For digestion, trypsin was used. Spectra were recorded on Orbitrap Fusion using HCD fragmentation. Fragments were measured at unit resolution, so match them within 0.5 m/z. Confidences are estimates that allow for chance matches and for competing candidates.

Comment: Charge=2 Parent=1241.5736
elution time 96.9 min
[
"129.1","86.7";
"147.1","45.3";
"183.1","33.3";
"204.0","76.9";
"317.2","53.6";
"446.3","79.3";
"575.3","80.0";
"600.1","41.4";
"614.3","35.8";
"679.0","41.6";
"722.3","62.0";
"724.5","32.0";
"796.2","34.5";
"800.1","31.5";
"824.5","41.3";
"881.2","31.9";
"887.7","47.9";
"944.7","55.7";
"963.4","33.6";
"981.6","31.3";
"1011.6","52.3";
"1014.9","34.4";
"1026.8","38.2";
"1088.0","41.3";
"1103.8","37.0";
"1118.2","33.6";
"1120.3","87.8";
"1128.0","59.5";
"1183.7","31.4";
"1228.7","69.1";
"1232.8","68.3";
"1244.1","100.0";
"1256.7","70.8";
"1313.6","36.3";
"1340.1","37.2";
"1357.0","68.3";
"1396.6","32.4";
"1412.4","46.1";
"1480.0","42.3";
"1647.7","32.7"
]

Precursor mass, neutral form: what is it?
Neutral mass = 2 × (m/z − 1.00728) = 2481.133 Da.

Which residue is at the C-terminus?
That is lysine (K).

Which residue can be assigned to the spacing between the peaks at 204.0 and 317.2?
The gap comes to 113.2. The residue that fits is leucine or isoleucine (L/I), residue mass 113.1.

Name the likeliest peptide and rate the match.
(+42.01)-ASTTTCTRFTDEYQLFEELGK
Probability: 99%

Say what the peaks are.
147.1 y1 +K, 204.0 y2 +G, 317.2 y3 +L, 446.3 y4 +E, 575.3 y5 +E, 722.3 y6 +F, 963.4 y8 +QL, 1011.6 b9, 614.3 b11++ +TD, 679.0 b12++ +E, 1647.7 b14 +YQ, 824.5 b14++, 881.2 b15++ +L, 129.1 y1-H2O, 183.1 b2-H2O, 1232.8 prec-H2O++

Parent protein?
Calcium/calmodulin-dependent protein kinase type II subunit delta (Camk2d, Q6PHZ2), residues 2 to 22.